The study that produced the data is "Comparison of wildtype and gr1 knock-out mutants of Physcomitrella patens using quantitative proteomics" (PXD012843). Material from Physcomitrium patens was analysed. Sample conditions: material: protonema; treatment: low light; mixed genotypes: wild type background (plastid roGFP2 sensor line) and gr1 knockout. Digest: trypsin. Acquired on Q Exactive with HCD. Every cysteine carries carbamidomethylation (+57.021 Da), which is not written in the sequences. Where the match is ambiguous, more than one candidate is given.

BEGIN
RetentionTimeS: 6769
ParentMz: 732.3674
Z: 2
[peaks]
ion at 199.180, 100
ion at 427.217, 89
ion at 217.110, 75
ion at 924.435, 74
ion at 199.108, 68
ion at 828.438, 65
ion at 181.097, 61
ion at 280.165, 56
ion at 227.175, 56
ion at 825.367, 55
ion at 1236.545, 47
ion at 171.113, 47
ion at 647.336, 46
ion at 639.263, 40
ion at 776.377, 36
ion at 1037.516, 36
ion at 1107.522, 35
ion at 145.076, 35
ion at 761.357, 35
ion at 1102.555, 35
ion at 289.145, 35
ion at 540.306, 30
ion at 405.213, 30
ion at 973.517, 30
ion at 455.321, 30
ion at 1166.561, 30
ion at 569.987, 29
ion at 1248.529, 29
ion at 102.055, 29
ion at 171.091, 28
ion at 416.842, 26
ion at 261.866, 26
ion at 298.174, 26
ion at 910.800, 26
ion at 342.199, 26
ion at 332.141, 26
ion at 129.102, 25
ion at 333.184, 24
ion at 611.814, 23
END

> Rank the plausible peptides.
#1 PTVEIVSVTDEM[Oxidation]K (99%)

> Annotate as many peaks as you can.
639.263 y(5), 825.367 y(7), 924.435 y(8), 1037.516 y(9), 1166.561 y(10), 199.108 b(2), 298.174 b(3), 427.217 b(4), 540.306 b(5), 129.102 y(1)-18, 973.517 y(9)-64, 181.097 b(2)-18, 280.165 b(3)-18, 171.113 a(2), 102.055 immonium E

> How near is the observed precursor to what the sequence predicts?
Calculated m/z 732.3685 implies an error of -1.5 ppm.

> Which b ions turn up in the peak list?
b2, b3, b4 and b5.

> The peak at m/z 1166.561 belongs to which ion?
m/z 1166.561 corresponds to y(10), i.e. the last 10 residues (EIVSVTDEMK), charge 1+.

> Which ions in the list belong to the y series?
y5, y7, y8, y9 and y10.